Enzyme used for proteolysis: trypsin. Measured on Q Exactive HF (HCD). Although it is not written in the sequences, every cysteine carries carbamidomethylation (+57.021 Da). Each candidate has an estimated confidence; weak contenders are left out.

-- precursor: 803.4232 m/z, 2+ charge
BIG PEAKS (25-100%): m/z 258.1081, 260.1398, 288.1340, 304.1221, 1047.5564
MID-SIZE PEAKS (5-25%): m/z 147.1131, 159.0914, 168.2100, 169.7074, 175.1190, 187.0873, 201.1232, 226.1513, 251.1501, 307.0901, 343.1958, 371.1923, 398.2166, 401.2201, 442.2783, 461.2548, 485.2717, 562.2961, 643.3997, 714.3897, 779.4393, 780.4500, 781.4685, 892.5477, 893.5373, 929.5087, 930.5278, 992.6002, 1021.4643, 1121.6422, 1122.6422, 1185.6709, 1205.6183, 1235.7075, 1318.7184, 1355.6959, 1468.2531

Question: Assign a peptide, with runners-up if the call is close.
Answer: TWLGTPIQFTWQK
Assignment confidence: high

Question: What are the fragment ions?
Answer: {"147.1131": "y1", "159.0914": "imm W", "260.1398": "a2", "288.1340": "b2", "401.2201": "b3", "461.2548": "y3", "562.2961": "y4", "1047.5564": "y8", "1205.6183": "y10", "1318.7184": "y11"}

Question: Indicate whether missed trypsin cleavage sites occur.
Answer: No.

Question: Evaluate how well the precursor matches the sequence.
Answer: -2.0 ppm, based on a calculated m/z of 803.4248.

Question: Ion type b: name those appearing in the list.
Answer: b2 and b3.